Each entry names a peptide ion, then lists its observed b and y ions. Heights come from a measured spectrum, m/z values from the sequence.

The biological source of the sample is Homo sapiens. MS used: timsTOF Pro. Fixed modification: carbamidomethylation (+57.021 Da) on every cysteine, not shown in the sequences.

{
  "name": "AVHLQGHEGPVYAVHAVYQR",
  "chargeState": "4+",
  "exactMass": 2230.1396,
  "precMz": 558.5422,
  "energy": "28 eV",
  "peaks": [[303.178,43,"y(2)+"],[372.201,74,"b(7)++"],[421.256,32,"b(4)+"],[436.741,82,"y(7)++"],[466.241,80,"y(3)+"],[553.791,56,"y(9)++"],[563.294,85,"b(11)++"],[565.309,54,"y(4)+"],[603.325,82,"y(10)++"],[606.336,31,"b(6)+"],[636.346,100,"y(5)+"],[644.825,100,"b(12)++"],[651.851,73,"y(11)++"],[680.344,71,"b(13)++"],[680.362,84,"y(12)++"],[743.395,44,"b(7)+"],[744.883,42,"y(13)++"],[773.405,96,"y(6)+"],[872.437,87,"b(8)+"],[872.474,32,"y(7)+"],[905.953,74,"y(16)++"],[929.459,44,"b(9)+"],[943.511,15,"y(8)+"],[1106.574,93,"y(9)+"],[1125.580,37,"b(11)+"],[1288.643,40,"b(12)+"]]
}

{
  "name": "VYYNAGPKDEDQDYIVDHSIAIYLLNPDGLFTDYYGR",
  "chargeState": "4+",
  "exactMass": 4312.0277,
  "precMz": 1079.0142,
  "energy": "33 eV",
  "peaks": [[395.204,54,"y(3)+"],[652.301,56,"y(11)++"],[709.323,53,"y(12)++"],[774.342,21,"y(6)+"],[921.410,14,"y(7)+"],[1105.487,100,"b(19)++"],[1254.090,28,"b(22)++"],[1303.595,18,"y(11)+"]]
}

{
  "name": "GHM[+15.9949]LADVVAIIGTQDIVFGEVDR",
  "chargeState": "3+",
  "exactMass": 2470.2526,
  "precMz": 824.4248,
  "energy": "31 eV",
  "peaks": [[455.726,51,"b(9)++"],[512.268,51,"b(10)++"],[568.810,69,"b(11)++"],[575.278,100,"y(5)+"],[597.321,82,"b(12)++"],[647.845,70,"b(13)++"],[668.331,57,"y(12)++"],[722.347,14,"y(6)+"],[740.340,38,"b(7)+"],[769.388,71,"b(15)++"],[781.415,53,"y(14)++"],[821.415,81,"y(7)+"],[839.408,40,"b(8)+"],[910.445,41,"b(9)+"],[934.499,38,"y(8)+"],[948.998,34,"b(18)++"],[1023.529,15,"b(10)+"],[1049.526,52,"y(9)+"],[1448.738,40,"y(13)+"]]
}

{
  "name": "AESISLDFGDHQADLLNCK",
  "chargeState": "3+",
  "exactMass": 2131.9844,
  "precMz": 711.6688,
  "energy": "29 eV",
  "peaks": [[288.119,62,"b(3)+"],[488.235,94,"b(5)+"],[607.285,100,"y(10)++"],[635.796,43,"y(11)++"],[709.330,41,"y(12)++"],[762.381,57,"y(6)+"],[766.844,41,"y(13)++"],[823.386,70,"y(14)++"],[866.902,77,"y(15)++"],[923.444,69,"y(16)++"],[966.960,89,"y(17)++"]]
}

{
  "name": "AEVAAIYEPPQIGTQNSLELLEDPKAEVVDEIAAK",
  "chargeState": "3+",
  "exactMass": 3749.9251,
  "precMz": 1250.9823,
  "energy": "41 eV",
  "peaks": [[442.230,79,"b(5)+"],[531.314,66,"y(5)+"],[555.314,75,"b(6)+"],[718.377,65,"b(7)+"],[847.420,100,"b(8)+"],[1269.705,42,"y(12)+"],[1389.714,8,"b(26)++"],[1452.764,56,"y(27)++"],[1454.235,60,"b(27)++"]]
}

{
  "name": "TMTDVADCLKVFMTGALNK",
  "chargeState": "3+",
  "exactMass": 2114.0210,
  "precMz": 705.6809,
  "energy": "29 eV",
  "peaks": [[334.143,95,"b(3)+"],[449.170,74,"b(4)+"],[568.260,58,"b(10)++"],[691.328,58,"b(12)++"],[734.387,29,"y(7)+"],[807.372,48,"b(14)++"],[833.936,78,"y(15)++"],[891.450,100,"y(16)++"]]
}

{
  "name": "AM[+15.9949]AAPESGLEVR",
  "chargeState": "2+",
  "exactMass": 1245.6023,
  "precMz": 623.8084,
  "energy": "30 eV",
  "peaks": [[361.154,44,"b(4)+"],[516.314,34,"y(4)+"],[587.249,100,"b(6)+"],[660.367,29,"y(6)+"],[674.281,24,"b(7)+"],[844.387,30,"b(9)+"],[886.463,33,"y(8)+"],[957.500,13,"y(9)+"],[973.430,25,"b(10)+"],[1028.537,65,"y(10)+"]]
}

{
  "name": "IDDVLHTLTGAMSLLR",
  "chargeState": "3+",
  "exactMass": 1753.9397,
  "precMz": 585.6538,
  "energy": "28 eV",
  "peaks": [[229.118,38,"b(2)+"],[244.663,68,"y(4)++"],[488.319,37,"y(4)+"],[504.772,62,"b(9)++"],[556.298,38,"b(5)+"],[568.801,34,"b(11)++"],[600.332,95,"y(11)++"],[619.360,17,"y(5)+"],[656.874,46,"y(12)++"],[690.397,32,"y(6)+"],[693.357,41,"b(6)+"],[706.408,40,"y(13)++"],[747.418,74,"y(7)+"],[763.922,100,"y(14)++"],[794.404,26,"b(7)+"],[821.435,59,"y(15)++"],[848.466,13,"y(8)+"],[907.488,18,"b(8)+"],[961.550,30,"y(9)+"],[1062.598,25,"y(10)+"],[1065.557,46,"b(10)+"],[1136.595,24,"b(11)+"]]
}